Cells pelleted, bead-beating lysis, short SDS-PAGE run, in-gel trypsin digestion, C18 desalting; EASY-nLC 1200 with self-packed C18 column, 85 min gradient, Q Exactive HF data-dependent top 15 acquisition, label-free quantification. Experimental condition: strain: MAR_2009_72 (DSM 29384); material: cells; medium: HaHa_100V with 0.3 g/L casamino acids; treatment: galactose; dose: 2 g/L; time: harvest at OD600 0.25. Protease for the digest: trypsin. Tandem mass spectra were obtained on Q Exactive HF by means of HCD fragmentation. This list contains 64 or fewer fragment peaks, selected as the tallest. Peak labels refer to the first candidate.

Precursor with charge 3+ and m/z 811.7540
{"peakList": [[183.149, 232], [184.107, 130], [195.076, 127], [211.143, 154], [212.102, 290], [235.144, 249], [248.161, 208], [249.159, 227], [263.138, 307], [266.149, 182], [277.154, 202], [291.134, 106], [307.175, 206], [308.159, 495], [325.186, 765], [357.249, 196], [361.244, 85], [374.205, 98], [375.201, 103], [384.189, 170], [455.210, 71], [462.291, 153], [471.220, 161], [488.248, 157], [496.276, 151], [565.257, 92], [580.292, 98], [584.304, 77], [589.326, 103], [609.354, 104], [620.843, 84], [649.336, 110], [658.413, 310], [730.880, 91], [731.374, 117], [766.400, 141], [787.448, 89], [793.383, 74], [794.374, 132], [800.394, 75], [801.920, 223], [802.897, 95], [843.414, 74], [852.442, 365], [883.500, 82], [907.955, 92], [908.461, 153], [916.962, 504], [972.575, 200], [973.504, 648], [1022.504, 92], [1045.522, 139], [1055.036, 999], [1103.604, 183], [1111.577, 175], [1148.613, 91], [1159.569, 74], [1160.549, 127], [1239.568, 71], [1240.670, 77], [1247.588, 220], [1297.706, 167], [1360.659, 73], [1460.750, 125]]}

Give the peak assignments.
y2 248.16, y3 361.24, y4 462.29, y6 658.41, y7 787.45, y9 972.58, y10 1103.60, y11 1240.67, y11²⁺ 620.84, y13 1460.75, y13²⁺ 730.88, y14²⁺ 766.40, y15²⁺ 801.92, y16²⁺ 852.44, y17²⁺ 916.96, y19²⁺ 1055.04, y20²⁺ 1111.58, b2 212.10, b3 325.19, b4 488.25, b9 973.50, y17-H2O²⁺ 907.96, b2-NH3 195.08, b3-H2O 307.18, b3-NH3 308.16, b4-NH3 471.22, b5-NH3 584.30, a2 184.11, int. PI-CO 183.15, int. PI 211.14, int. IY-CO 249.16, int. IY 277.15, int. PIY 374.21, y17-H2O²⁺ 13C 908.46

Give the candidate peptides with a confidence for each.
- NPIYLETAAYGHMGKEPVTITK (99%)

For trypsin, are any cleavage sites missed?
1; cleavage was missed after K15.

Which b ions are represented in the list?
b2, b3, b4 and b9.

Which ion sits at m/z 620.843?
mz=620.843; ion=y11²⁺; description=the last 11 residues (HMGKEPVTITK), charge 2+